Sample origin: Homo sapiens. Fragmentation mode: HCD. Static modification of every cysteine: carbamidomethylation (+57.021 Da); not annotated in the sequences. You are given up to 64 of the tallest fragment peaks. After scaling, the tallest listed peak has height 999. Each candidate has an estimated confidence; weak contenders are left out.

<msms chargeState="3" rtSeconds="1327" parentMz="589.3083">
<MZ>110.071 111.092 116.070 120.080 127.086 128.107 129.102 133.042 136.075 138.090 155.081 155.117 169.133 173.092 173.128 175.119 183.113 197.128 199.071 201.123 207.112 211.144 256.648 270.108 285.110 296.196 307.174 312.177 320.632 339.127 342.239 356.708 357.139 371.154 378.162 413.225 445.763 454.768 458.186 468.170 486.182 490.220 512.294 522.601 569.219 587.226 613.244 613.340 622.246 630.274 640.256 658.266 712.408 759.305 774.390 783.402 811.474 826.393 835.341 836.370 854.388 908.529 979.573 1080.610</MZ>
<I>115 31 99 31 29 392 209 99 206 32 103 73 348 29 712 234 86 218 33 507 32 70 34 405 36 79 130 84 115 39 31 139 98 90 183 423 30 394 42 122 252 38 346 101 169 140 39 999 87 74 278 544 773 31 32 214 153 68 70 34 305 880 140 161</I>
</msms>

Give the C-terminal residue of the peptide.
R, that is, arginine.

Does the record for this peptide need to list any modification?
The answer is no.

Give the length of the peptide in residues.
It contains 17 residues.

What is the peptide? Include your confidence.
VTPGDSETAPVVTVTHR (prob. 99%)

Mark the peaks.
110.07 immonium H; 127.09 internal PG-28; 155.08 internal PG; 169.13 internal PV-28; 173.09 internal TA; 173.13 a2; 175.12 y1; 183.11 b2-18; 197.13 internal PV; 201.12 b2; 256.65 y4(2+); 270.11 internal PGD; 296.20 internal PVV; 307.17 y5(2+); 312.18 y2; 356.71 y6(2+); 357.14 internal PGDS; 371.15 internal TPGD; 413.23 y3; 445.76 y8-18(2+); 454.77 y8(2+); 486.18 internal PGDSE; 512.29 y4; 522.60 y15(3+); 587.23 internal PGDSET; 613.34 y5; 712.41 y6; 774.39 y15-18(2+); 783.40 y15(2+); 811.47 y7; 908.53 y8; 979.57 y9; 1080.61 y10